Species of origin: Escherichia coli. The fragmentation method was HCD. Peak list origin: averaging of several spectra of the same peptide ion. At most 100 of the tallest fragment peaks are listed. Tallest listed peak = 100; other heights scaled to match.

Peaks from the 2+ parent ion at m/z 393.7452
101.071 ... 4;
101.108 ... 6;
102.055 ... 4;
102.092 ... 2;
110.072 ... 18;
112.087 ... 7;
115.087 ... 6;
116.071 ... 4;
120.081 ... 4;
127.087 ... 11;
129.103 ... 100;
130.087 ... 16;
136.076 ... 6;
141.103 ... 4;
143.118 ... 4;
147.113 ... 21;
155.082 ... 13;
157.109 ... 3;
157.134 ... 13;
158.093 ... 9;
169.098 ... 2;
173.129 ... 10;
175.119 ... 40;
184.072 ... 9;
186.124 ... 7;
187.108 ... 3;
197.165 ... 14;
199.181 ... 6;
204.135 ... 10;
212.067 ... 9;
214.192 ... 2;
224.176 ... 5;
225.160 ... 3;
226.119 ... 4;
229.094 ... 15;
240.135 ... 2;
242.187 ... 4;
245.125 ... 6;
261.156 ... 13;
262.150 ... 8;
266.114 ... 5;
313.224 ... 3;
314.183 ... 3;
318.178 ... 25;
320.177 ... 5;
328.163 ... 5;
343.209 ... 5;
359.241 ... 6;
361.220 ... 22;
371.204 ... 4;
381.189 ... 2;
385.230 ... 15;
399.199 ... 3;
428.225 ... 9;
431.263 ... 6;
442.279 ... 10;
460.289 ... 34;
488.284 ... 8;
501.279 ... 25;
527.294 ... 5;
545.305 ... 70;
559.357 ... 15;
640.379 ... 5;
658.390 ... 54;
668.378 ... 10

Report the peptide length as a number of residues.
9 residues in total.

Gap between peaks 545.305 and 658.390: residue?
With a residue mass of 113.084, leucine or isoleucine (L/I) matches the gap of 113.085.

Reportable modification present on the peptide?
No modifications to list.

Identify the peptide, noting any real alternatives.
* KLGGLGGGK (confidence 0.99)

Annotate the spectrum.
101.108 (a(1)), 129.103 (y(1)-H2O), 130.087 (y(1)-NH3), 147.113 (y(1)), 186.124 (y(2)-H2O), 187.108 (y(2)-NH3), 204.135 (y(2)), 214.192 (a(2)), 224.176 (b(2)-H2O), 225.160 (b(2)-NH3), 242.187 (b(2)), 261.156 (y(3)), 318.178 (y(4)), 385.230 (p-NH3²⁺), 431.263 (y(5)), 488.284 (y(6)), 545.305 (y(7)), 640.379 (b(8)), 658.390 (y(8))

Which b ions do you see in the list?
b2 and b8.

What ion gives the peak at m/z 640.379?
The ion at m/z 640.379 is b(8), corresponding to the first 8 residues (KLGGLGGG), charge 1+.